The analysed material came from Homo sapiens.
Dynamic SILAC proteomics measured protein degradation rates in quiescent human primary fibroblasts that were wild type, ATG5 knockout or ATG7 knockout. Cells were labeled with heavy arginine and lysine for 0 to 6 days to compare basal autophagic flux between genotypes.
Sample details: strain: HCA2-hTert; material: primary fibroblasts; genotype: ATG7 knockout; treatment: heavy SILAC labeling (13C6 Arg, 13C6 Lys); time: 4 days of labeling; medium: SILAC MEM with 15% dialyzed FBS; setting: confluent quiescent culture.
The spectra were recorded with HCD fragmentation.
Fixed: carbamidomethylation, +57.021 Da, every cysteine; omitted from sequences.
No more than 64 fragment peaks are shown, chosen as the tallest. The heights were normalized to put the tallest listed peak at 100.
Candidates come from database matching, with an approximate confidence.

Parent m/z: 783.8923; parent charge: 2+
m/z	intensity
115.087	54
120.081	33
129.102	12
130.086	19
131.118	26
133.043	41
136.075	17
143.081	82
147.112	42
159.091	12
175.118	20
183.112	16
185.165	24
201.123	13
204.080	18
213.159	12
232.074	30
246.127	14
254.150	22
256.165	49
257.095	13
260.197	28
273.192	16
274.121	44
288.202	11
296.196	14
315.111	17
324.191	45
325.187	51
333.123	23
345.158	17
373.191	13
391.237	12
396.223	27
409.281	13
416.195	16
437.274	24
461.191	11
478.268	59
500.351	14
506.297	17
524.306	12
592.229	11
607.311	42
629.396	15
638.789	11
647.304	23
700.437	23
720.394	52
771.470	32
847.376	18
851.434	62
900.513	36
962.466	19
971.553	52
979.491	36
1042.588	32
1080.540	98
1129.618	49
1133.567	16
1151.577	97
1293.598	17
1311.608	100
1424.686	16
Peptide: [+43.0058]-VICATQMLESMIK (0.99)
Modified residues: carbamylation on the N-terminus
Formula: C65H115N17O21S3
Mass error: +5.4 ppm
Explained intensity: 62%
Precursor neutral mass: 1565.770 Da
Stretches of unproven order: none
Peak annotations: {"115.087": "a1+", "129.102": "y1-H2O+", "130.086": "y1-NH3+", "133.043": "imm. C(cam)", "143.081": "b1+", "147.112": "y1+", "204.080": "internal CA-CO", "232.074": "internal CA", "246.127": "internal IC-CO", "256.165": "b2+", "260.197": "y2+", "274.121": "internal IC", "315.111": "internal CAT-H2O", "333.123": "internal CAT", "345.158": "internal ICA", "373.191": "internal QML", "391.237": "y3+", "416.195": "b3+", "478.268": "y4+", "607.311": "y5+", "647.304": "y11-H2O++", "720.394": "y6+", "847.376": "b7+", "851.434": "y7+", "962.466": "y8-NH3+", "979.491": "y8+", "1080.540": "y9+", "1133.567": "y10-H2O+", "1151.577": "y10+", "1293.598": "y11-H2O+", "1311.608": "y11+", "1424.686": "y12+"}